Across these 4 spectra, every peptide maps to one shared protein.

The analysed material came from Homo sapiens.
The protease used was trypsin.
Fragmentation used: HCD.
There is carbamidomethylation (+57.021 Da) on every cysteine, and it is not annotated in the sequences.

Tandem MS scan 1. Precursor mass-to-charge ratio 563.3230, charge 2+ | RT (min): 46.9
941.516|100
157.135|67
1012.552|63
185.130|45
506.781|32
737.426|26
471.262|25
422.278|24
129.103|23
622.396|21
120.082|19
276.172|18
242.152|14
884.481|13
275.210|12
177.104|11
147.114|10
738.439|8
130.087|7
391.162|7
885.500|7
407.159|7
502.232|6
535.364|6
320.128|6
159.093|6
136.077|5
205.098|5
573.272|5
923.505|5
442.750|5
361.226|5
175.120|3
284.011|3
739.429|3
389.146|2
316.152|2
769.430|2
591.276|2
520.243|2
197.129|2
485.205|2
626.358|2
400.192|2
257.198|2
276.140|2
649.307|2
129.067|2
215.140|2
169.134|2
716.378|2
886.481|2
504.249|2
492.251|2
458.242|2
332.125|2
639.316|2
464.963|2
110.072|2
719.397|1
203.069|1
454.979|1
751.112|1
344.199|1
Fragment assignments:
120.082: imm(F)
129.067: int AG
129.103: y1-H2O+
130.087: y1-NH3+
147.114: y1+
157.135: a2+
177.104: int GF-CO
185.130: b2+
203.069: int DS
205.098: int GF
242.152: b3+
257.198: y2-H2O+
275.210: y2+
276.172: int FK
316.152: int DSI
320.128: int GFD
391.162: int AGFD
407.159: int GFDS
422.278: y3+
442.750: y7++
471.262: y8++
504.249: b5+
506.781: y9++
535.364: y4+
573.272: b6-H2O+
591.276: b6+
622.396: y5+
737.426: y6+
923.505: y8-H2O+
941.516: y8+
1012.552: y9+
Suggested sequence: IAGFDSIFKK
Confidence: 99%

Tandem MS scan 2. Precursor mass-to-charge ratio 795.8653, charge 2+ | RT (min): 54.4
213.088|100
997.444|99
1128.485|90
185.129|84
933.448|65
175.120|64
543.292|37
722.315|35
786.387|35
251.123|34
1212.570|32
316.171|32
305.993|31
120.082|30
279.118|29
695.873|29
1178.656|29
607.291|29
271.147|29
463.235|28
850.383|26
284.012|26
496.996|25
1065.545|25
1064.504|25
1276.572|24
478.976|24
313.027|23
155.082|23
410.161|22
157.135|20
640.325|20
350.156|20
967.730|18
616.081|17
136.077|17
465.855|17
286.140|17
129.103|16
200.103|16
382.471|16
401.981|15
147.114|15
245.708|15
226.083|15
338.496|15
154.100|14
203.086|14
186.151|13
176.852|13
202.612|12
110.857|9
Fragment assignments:
120.082: imm(F)
157.135: a2+
175.120: y1+
185.129: b2+
316.171: b3+
350.156: int AMF
410.161: int MFM
463.235: b4+
543.292: y5-CH4SO+
607.291: y5+
722.315: y6+
850.383: y7+
933.448: y8-CH4SO+
997.444: y8+
1128.485: y9+
Suggested sequence: LAMFMFQDGM[+15.9949]LDR
Confidence: 99%

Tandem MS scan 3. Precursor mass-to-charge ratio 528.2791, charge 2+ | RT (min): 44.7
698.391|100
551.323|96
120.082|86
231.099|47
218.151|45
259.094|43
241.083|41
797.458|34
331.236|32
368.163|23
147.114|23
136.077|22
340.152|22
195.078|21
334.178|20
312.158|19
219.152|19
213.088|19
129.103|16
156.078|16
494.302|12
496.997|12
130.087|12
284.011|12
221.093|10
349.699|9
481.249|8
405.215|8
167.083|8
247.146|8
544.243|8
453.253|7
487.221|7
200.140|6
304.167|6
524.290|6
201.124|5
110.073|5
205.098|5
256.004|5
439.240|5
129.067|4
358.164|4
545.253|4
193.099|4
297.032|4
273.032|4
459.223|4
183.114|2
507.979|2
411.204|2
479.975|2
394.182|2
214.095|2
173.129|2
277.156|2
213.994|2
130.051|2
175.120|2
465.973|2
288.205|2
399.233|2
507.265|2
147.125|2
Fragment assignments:
120.082: imm(F)
129.103: y1-H2O+
130.087: y1-NH3+
136.077: imm(Y)
147.114: y1+
193.099: int GY-CO
200.140: y2-H2O+
201.124: y2-NH3+
205.098: int FG
218.151: y2+
219.152: int VF-CO
221.093: int GY
231.099: a2+
241.083: b2-H2O+
247.146: int VF
259.094: b2+
277.156: int YL
304.167: int VFG
331.236: y3+
334.178: int GYL
340.152: b3-H2O+
349.699: y6++
358.164: b3+
368.163: int FGY
399.233: y7++
405.215: int GYLA
481.249: int FGYL
487.221: b4-H2O+
494.302: y4+
544.243: b5-H2O+
551.323: y5+
698.391: y6+
797.458: y7+
Suggested sequence: EEVFGYLAK
Confidence: 99%

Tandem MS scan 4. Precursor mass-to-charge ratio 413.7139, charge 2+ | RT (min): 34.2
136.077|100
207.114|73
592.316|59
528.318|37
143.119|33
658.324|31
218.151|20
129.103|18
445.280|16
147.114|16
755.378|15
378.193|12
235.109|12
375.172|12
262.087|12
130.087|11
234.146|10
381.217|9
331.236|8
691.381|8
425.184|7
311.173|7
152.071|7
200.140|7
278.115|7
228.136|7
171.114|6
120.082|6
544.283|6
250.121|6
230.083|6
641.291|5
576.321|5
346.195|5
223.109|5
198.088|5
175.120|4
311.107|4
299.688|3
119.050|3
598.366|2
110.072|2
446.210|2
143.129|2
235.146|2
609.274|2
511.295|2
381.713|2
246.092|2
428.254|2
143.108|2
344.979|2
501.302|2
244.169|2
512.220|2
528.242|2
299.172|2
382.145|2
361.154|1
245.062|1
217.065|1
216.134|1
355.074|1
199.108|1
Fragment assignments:
129.103: y1-H2O+
130.087: y1-NH3+
136.077: imm(Y)
147.114: y1+
200.140: y2-H2O+
207.114: a2+
218.151: y2+
228.136: int NL
235.109: b2+
262.087: int M[+15.9949]N
299.172: int NLA
311.107: int YM[+15.9949]
331.236: y3+
346.195: y6-CH4SO++
375.172: int M[+15.9949]NL
378.193: y6++
381.713: prec-CH4SO++
382.145: b3+
428.254: y4-NH3+
445.280: y4+
446.210: int M[+15.9949]NLA
528.318: y5-CH4SO+
592.316: y5+
609.274: b5+
691.381: y6-CH4SO+
755.378: y6+
Suggested sequence: AYM[+15.9949]NLAK
Confidence: 99%

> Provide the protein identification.
Mediator of RNA polymerase II transcription subunit 12 (MED12, Q93074).